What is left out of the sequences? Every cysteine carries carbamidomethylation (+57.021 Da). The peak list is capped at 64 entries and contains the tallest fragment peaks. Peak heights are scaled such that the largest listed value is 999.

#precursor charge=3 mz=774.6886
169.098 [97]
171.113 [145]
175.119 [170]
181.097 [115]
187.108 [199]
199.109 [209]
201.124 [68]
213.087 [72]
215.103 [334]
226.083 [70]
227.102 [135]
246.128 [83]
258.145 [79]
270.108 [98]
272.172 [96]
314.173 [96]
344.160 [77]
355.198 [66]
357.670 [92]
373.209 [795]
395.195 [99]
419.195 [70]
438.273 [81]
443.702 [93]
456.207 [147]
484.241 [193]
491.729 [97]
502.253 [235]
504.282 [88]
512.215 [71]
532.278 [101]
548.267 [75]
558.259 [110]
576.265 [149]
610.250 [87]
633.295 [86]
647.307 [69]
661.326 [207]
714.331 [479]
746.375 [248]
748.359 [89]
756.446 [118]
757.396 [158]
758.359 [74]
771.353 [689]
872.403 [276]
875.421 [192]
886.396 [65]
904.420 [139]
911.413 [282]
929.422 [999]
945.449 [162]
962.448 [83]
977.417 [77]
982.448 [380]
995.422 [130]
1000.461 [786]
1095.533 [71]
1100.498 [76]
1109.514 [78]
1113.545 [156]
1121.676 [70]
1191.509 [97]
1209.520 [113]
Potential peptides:
  VDPTYGLESSCIAGTGPDEPEK (high)
Modified residues: only the fixed ones | Elemental formula: C98H152N24O39S | Calculated monoisotopic mass: 2321.0369 Da | Error: +3.0 ppm | Intensity explained: 78% | Precursor neutral mass: 2321.044 Da | Order not shown by the fragments: V1-D2, P3-Y5, S10-C11, P17-D18, P20-K22
Fragment ions:
171.113,int GL
181.097,int PT-H2O
187.108,y3++
199.109,int PT
213.087,int DP
215.103,b2
227.102,int EP
258.145,y2-H2O
270.108,int GPD
355.198,y3-H2O
357.670,y6++
373.209,y3
395.195,b4-H2O
419.195,int PTYG
456.207,y9-H2O++
484.241,y4-H2O
491.729,y10-H2O++
502.253,y4
532.278,int PTYGL
548.267,y11-H2O++
558.259,b5-H2O
576.265,b5
633.295,b6
661.326,int PTYGLE
714.331,y6
746.375,b7
771.353,y7
872.403,y8
875.421,b8
911.413,y9-H2O
929.422,y9
962.448,b9
982.448,y10-H2O
1000.461,y10
1095.533,y11-H2O
1113.545,y11
1191.509,b11-H2O
1209.520,b11

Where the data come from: The sample comes from Homo sapiens. Sample conditions: time: 7 h; method: label-free. Proteins were digested with trypsin. Fragmentation: HCD.